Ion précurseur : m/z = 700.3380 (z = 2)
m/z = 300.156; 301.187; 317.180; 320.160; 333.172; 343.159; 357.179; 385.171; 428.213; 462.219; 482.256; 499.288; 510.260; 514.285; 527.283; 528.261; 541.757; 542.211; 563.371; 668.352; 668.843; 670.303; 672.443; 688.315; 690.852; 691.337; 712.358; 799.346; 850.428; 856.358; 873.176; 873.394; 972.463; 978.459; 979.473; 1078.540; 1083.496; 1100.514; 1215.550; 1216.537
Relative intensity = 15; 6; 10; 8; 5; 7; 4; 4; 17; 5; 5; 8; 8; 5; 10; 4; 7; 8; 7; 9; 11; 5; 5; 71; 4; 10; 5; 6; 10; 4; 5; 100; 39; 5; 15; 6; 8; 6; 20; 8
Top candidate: ALDQVGQPEEADK, probability 99%
Elemental formula: C58H94N16O24
Theoretical neutral mass: 1398.6627 Da
Mass error: -0.9 ppm
Protein: Tetratricopeptide repeat protein (MXAN_2541, Q1D9B3)
Location: 269-281
Precursor neutral mass: 1398.661 Da
Ion assignments: 333.172 y3+, 462.219 y4+, 688.315 y6+, 873.394 y8+, 972.463 y9+, 1100.514 y10+, 1215.550 y11+, 300.156 b3+, 428.213 b4+, 527.283 b5+, 712.358 b7+, 670.303 y6-H2O+, 799.346 y7-NH3+, 1083.496 y10-NH3+, 541.757 y10-H2O++, 510.260 b5-NH3+, 499.288 a5+, 691.337 prec-H2O++, 343.159 internal DQV, 357.179 internal LDQ, 542.211 internal PEEAD

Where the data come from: Sample source (organism): Myxococcus xanthus DK 1622. Conditions of this sample: strain: DK1622 background; material: cells. The digesting enzyme was trypsin. Spectra from Orbitrap Exploris 480, fragmentation method HCD.